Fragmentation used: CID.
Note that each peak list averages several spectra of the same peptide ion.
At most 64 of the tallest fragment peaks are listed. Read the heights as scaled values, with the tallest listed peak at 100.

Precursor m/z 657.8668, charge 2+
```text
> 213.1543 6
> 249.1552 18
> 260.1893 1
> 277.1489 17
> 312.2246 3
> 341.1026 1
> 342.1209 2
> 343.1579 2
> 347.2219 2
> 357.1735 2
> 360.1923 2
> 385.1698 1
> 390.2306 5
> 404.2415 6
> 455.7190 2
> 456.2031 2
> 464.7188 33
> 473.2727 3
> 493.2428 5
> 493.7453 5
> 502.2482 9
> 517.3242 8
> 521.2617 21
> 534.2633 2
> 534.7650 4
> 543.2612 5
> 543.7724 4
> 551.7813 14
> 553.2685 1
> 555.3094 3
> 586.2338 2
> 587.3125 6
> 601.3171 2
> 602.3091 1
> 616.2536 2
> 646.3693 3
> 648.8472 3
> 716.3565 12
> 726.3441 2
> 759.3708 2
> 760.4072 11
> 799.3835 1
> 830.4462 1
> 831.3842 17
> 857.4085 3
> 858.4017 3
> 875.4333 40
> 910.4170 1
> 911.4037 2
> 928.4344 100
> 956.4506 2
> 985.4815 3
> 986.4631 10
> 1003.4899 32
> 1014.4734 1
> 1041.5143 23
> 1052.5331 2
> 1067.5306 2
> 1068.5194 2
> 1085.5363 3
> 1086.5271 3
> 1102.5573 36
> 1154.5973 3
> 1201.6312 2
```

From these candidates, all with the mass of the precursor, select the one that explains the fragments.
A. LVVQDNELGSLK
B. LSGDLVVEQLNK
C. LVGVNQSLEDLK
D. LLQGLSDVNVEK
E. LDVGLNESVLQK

Answer: A (LVVQDNELGSLK). Matching the b and y ions to the spectrum gives 16 for A, 2 for B, 6 for C, 2 for D and 2 for E.

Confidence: 0.99
Assignments:
260.19 y2
347.22 y3
404.24 y4
517.32 y5
646.37 y6
760.41 y7
875.43 y8
1003.49 y9
502.25 y9²⁺
1102.56 y10
551.78 y10²⁺
1201.63 y11
601.32 y11²⁺
213.15 b2
312.22 b3
555.31 b5
857.41 y8-H2O
858.40 y8-NH3
985.48 y9-H2O
986.46 y9-NH3
493.24 y9-H2O²⁺
493.75 y9-NH3²⁺
1085.54 y10-NH3
543.26 y10-NH3²⁺
648.85 parent-H2O²⁺
343.16 int. VQD
357.17 int. NEL
543.77 y10-NH3²⁺ M+1
1086.53 y10-NH3 M+1